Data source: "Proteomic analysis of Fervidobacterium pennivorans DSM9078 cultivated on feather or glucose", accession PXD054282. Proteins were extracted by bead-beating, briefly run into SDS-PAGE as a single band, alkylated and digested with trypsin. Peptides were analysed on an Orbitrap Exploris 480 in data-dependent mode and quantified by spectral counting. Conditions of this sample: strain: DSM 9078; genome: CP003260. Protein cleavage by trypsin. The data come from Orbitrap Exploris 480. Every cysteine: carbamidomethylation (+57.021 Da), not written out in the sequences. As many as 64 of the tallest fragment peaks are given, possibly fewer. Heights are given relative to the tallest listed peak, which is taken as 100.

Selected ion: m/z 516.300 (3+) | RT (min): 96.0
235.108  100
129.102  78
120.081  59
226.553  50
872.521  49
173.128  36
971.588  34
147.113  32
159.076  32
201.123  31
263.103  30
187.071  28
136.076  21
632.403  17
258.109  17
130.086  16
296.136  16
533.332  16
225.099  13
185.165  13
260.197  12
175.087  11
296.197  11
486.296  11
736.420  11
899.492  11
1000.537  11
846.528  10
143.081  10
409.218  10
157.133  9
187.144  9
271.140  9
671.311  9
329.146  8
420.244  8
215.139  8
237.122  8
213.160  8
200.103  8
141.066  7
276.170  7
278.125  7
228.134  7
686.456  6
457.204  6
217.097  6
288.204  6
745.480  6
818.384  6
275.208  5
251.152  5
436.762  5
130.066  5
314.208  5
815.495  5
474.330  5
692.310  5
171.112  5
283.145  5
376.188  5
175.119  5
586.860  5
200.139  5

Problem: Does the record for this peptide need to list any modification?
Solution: No, none to report.

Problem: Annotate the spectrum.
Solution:
m/z 147.11: y1 +K
m/z 275.21: y2 +K
m/z 686.46: y6
m/z 815.50: y7 +E
m/z 872.52: y8 +G
m/z 436.76: y8^2+
m/z 971.59: y9 +V
m/z 486.30: y9^2+
m/z 263.10: b2 +DF
m/z 376.19: b3 +L
m/z 129.10: y1-H2O
m/z 130.09: y1-NH3
m/z 235.11: a2
m/z 296.20: int(LSI-H2O)
m/z 314.21: int(LSI)
m/z 120.08: imm(F)

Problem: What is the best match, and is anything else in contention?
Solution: DFLSIVGELNLAKK [confident]

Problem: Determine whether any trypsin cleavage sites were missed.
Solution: Yes; the enzyme missed 1, after K13.